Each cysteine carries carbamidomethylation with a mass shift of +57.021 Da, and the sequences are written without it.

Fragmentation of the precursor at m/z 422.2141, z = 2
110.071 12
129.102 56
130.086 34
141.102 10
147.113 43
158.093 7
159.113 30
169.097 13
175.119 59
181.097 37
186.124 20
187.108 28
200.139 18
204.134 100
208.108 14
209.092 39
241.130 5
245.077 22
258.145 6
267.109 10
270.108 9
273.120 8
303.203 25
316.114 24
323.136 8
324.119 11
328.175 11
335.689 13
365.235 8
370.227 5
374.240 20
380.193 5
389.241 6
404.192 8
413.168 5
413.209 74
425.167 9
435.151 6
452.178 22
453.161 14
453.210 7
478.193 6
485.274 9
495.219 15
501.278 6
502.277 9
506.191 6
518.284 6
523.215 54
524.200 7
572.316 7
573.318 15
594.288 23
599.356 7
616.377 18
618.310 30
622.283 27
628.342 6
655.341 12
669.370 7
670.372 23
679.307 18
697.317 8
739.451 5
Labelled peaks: y(1)-H2O = 129.102; y(1)-NH3 = 130.086; y(1) = 147.113; y(2)-H2O = 186.124; y(2)-NH3 = 187.108; y(2) = 204.134; b(2)-H2O = 208.108; b(2)-NH3 = 209.092; int(DE) = 245.077; y(3) = 303.203; int(DEA) = 316.114; b(3)-H2O = 323.136; b(3)-NH3 = 324.119; y(4) = 374.240; int(PDEA) = 413.168; parent-H2O 2+ = 413.209; b(4)-H2O = 452.178; b(4)-NH3 = 453.161; y(5)-H2O = 485.274; b(5)-H2O = 523.215; b(5)-NH3 = 524.200; y(6) = 618.310; b(6)-H2O = 622.283; b(7)-H2O = 679.307; b(7) = 697.317
ID: QPDEAVGK, 0.99
Monoisotopic mass: 842.4134 Da; Protein match: A-kinase anchor protein 4 (AKAP4, Q5JQC9); Residues: 833-840; Taxon: Homo sapiens; Residues the ladder does not order: Q1-P2, D3-E4

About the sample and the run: Material from Homo sapiens was analysed. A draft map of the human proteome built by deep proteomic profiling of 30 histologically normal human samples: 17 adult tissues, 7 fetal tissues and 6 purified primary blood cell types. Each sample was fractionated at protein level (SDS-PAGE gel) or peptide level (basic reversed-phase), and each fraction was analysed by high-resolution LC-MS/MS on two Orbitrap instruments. Sample details: clinical group: histologically normal; time: adult; material: ovary; extract: SDS-PAGE gel protein fractionation; method: gel fractionation, LTQ Orbitrap Elite; fraction: 09. The sample was digested using trypsin. Precursor fragmentation: HCD.